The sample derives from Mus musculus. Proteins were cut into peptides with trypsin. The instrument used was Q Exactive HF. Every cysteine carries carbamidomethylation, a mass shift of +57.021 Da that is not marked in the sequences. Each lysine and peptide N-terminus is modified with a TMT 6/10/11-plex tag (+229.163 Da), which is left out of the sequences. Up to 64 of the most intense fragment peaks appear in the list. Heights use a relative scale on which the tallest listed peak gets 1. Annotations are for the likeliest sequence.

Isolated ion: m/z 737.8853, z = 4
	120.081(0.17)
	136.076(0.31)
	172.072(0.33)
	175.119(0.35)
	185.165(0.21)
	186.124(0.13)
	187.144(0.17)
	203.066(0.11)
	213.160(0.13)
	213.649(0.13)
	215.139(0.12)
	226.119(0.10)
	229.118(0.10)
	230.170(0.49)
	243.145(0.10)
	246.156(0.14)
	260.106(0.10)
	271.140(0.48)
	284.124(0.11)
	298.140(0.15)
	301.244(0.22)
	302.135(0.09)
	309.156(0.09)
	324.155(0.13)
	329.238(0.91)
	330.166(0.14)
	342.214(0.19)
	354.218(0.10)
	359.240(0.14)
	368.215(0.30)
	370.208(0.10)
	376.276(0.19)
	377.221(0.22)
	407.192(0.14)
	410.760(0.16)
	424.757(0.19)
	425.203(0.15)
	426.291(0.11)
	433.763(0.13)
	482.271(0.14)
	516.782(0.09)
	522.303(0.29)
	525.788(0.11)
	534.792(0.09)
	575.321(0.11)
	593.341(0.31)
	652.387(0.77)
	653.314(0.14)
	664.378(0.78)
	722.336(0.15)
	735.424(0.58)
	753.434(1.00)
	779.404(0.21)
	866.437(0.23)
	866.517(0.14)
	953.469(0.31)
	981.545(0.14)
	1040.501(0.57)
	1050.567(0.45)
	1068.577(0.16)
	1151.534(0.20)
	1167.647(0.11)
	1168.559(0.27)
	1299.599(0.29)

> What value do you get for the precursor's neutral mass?
2947.512 Da, i.e. (m/z − 1.00728) × 4.

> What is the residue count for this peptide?
It has 26 residues.

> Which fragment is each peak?
136.076 -> imm(Y) | 172.072 -> int. GN | 175.119 -> y1 | 185.165 -> int. VI-CO | 187.144 -> int. TI-CO | 203.066 -> int. DS | 213.160 -> int. VI | 215.139 -> int. TI | 229.118 -> int. ID | 230.170 -> cleaved tag | 246.156 -> y2 | 260.106 -> int. MQ | 271.140 -> int. VGN | 284.124 -> int. DSV-H2O | 301.244 -> a1 | 302.135 -> int. DSV | 324.155 -> int. PPE | 329.238 -> b1 | 330.166 -> int. TID | 342.214 -> y3-NH3 | 359.240 -> y3 | 370.208 -> int. VGNV | 425.203 -> int. PPET | 426.291 -> b2 | 522.303 -> y4 | 593.341 -> y5 | 652.387 -> b4 | 653.314 -> int. PPETID | 664.378 -> y6 | 735.424 -> b5-H2O | 753.434 -> b5 | 779.404 -> y7 | 866.437 -> y8 | 866.517 -> b6 | 953.469 -> y9 | 981.545 -> b7 | 1040.501 -> y10 | 1050.567 -> b8-H2O | 1068.577 -> b8 | 1151.534 -> y11-NH3 | 1167.647 -> b9 | 1168.559 -> y11 | 1299.599 -> y12

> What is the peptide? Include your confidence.
  VPPETIDSVIVGNVMQSSSDAAYLAR	99%

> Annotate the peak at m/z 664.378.
The peak at m/z 664.378 comes from y6, that is, the last 6 residues (AAYLAR), charge 1+.

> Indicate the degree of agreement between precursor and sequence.
The error is -1.5 ppm, given a calculated m/z of 737.8864.

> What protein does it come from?
3-ketoacyl-CoA thiolase, mitochondrial (Acaa2, Q8BWT1), residues 46 to 71.